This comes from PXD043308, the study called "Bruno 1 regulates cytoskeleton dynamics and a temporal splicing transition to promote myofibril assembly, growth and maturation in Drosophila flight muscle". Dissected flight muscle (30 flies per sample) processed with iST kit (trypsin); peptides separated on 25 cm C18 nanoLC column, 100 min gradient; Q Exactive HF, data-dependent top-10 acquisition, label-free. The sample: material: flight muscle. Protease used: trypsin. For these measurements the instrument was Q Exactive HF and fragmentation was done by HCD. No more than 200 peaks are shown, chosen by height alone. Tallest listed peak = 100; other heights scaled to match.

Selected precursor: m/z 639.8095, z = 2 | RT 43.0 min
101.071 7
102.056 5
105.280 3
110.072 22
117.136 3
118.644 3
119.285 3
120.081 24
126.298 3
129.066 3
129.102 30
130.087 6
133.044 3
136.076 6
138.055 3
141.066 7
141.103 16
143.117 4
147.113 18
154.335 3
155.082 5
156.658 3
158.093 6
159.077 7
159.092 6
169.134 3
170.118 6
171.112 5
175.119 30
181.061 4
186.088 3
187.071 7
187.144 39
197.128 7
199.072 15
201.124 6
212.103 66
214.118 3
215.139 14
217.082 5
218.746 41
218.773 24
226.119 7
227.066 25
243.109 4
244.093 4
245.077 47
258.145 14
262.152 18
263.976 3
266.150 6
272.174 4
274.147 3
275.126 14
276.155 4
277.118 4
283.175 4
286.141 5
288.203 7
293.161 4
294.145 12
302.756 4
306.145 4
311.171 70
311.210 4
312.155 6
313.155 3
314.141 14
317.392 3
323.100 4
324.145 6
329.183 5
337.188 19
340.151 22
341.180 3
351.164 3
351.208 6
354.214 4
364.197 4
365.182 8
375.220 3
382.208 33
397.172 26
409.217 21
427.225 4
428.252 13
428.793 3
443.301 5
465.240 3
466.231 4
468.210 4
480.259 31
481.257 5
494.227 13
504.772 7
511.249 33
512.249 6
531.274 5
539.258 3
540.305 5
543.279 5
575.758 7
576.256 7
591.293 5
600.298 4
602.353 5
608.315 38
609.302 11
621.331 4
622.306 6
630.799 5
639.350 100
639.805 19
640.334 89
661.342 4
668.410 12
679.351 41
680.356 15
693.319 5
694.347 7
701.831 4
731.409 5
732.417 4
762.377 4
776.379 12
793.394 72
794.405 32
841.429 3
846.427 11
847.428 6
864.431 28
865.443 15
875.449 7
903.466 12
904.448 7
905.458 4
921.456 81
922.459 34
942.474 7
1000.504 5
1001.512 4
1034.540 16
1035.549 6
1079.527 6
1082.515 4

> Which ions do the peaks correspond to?
m/z 175.12: y1 +R
m/z 262.15: y2 +S
m/z 409.22: y3 +F
m/z 480.26: y4 +A
m/z 608.32: y5 +Q
m/z 679.35: y6 +A
m/z 793.39: y7 +N
m/z 864.43: y8 +A
m/z 921.46: y9 +G
m/z 1034.54: y10 +L
m/z 245.08: b2 +ED
m/z 158.09: y1-NH3
m/z 591.29: y5-NH3
m/z 661.34: y6-H2O
m/z 776.38: y7-NH3
m/z 846.43: y8-H2O
m/z 227.07: b2-H2O
m/z 340.15: b3-H2O
m/z 397.17: b4-H2O
m/z 468.21: b5-H2O
m/z 102.06: a1
m/z 217.08: a2
m/z 630.80: parent-H2O^2
m/z 639.81: parent^2
m/z 129.07: int(GA)
m/z 143.12: int(LG-CO)
m/z 171.11: int(LG)
m/z 186.09: int(AN)
m/z 243.11: int(GAN)
m/z 286.14: int(DLG)
m/z 306.15: int(AFS)
m/z 101.07: imm Q
m/z 120.08: imm F
m/z 680.36: y6 M+1
m/z 794.41: y7 M+1
m/z 847.43: y8-H2O M+1
m/z 922.46: y9 M+1
m/z 1035.55: y10 M+1

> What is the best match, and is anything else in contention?
- EDLGANAQAFSR, probability 0.99

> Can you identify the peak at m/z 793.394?
The ion y7 gives the peak at m/z 793.394; it corresponds to the last 7 residues (NAQAFSR), charge 1+.

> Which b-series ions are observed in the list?
b2.

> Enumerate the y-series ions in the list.
y1, y2, y3, y4, y5, y6, y7, y8, y9 and y10.